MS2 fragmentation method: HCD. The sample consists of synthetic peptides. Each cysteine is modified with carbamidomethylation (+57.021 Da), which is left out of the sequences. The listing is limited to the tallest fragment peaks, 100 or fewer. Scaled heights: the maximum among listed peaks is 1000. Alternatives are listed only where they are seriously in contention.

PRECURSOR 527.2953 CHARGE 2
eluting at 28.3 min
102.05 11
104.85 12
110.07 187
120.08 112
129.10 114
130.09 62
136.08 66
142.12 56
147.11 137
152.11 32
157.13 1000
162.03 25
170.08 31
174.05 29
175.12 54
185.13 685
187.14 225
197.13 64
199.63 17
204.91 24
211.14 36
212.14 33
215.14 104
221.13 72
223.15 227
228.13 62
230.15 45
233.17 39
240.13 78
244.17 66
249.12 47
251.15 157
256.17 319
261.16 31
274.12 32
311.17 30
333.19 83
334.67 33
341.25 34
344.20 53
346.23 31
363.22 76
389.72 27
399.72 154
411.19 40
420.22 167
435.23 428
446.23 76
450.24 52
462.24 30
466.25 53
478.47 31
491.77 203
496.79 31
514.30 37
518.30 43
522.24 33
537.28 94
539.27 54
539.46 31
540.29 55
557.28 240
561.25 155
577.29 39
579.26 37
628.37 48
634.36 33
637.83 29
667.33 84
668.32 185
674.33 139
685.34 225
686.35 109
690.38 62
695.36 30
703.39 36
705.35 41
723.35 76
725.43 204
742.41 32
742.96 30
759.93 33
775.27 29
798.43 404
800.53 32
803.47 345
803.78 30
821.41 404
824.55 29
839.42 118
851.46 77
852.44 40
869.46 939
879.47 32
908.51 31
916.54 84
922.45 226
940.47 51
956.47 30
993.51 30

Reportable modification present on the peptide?
The answer is no.

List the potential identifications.
ALALQHSWK
Confidence: confident, 99%

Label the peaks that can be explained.
157.13 -> a2, 869.46 -> y7, 185.13 -> b2, 435.23 -> y7++, 798.43 -> y6, 256.17 -> b3, 557.28 -> y4, 685.34 -> y5, 491.77 -> y8++, 110.07 -> imm(H), 668.32 -> y5-NH3, 420.22 -> y3, 399.72 -> y6++, 147.11 -> y1, 129.10 -> y1-H2O, 667.33 -> y5-H2O, 333.19 -> y2, 851.46 -> y7-H2O, 130.09 -> y1-NH3, 539.27 -> y4-H2O, 450.24 -> int. ALQH, 518.30 -> precursor-H2O++, 852.44 -> y7-NH3, 703.39 -> b7-H2O, 334.67 -> y5-NH3++, 634.36 -> b6, 274.12 -> int. SW

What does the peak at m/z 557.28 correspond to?
At m/z 557.28: y4, corresponding to the last 4 residues (HSWK), charge 1+.

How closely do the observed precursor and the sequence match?
Error -0.6 ppm vs. calculated m/z 527.2956.

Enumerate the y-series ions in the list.
y1, y2, y3, y4, y5, y6, y7 and y8.